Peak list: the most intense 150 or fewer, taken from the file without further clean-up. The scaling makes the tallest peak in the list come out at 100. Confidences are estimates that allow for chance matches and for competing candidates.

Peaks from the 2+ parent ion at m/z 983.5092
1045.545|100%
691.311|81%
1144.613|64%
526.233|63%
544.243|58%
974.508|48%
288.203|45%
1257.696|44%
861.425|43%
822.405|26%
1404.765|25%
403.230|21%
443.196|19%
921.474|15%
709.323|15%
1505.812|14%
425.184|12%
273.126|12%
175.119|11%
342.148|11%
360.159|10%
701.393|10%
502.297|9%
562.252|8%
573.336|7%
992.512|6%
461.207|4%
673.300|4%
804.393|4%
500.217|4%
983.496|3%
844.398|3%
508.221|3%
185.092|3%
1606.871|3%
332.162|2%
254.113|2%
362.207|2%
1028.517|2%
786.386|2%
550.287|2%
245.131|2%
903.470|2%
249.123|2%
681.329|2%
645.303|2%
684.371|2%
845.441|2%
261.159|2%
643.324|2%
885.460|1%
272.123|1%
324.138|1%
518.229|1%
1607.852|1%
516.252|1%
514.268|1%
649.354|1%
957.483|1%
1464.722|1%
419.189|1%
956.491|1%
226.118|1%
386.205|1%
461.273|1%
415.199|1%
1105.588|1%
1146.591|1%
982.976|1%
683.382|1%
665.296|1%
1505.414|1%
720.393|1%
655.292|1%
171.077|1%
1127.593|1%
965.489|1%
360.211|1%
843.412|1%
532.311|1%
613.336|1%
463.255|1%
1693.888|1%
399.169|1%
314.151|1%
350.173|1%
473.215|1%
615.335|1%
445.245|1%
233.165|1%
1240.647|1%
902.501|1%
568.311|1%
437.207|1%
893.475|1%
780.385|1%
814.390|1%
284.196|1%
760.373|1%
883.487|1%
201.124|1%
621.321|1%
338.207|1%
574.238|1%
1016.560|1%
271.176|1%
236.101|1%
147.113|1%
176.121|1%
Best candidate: [Formyl]-LMSTTFLVAIC[Carbamidomethyl]QAVDLR
Confidence: 80%
Runners-up: LMS[Formyl]TTFLVAIC[Carbamidomethyl]QAVDLR, 5%
Too few site-determining ions to place the modification firmly.
Measured neutral mass: 1965.004 Da
Assignments under the best match: [(175.12, "y1+"), (176.12, "y1+ 13C"), (233.17, "int. FL-CO"), (245.13, "a2+"), (249.12, "int. TF"), (261.16, "int. FL"), (271.18, "y2-NH3+"), (273.13, "b2+"), (284.20, "int. LVA"), (288.20, "y2+"), (332.16, "a3+"), (342.15, "b3-H2O+"), (350.17, "int. TTF"), (360.16, "b3+"), (362.21, "int. TFL"), (386.21, "y3-NH3+"), (403.23, "y3+"), (443.20, "b4-H2O+"), (461.21, "b4+"), (461.27, "int. TFLV"), (463.26, "int. TTFL"), (473.22, "int. AIC[Carbamidomethyl]Q"), (502.30, "y4+"), (514.27, "y9-H2O++"), (544.24, "b5-H2O+"), (562.25, "b5+"), (573.34, "y5+"), (681.33, "a6+"), (683.38, "y6-H2O+"), (684.37, "y6-NH3+"), (691.31, "b6-H2O+"), (701.39, "y6+"), (709.32, "b6+"), (804.39, "b7-H2O+"), (822.41, "b7+"), (843.41, "y7-H2O+"), (844.40, "y7-NH3+"), (861.43, "y7+"), (893.48, "a8+"), (903.47, "b8-H2O+"), (921.47, "b8+"), (956.49, "y8-H2O+"), (957.48, "y8-NH3+"), (974.51, "y8+"), (992.51, "b9+"), (1028.52, "y9-NH3+"), (1045.55, "y9+"), (1105.59, "b10+"), (1127.59, "y10-NH3+"), (1144.61, "y10+"), (1257.70, "y11+"), (1404.77, "y12+"), (1464.72, "b13+"), (1505.81, "y13+"), (1606.87, "y14+"), (1693.89, "y15+")]

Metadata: Sample species: Arabidopsis thaliana. Protease: trypsin. Instrument for these spectra: Q Exactive HF. Peaks come from MaxQuant's processed lists, in which most multiply charged fragments are given as 1+.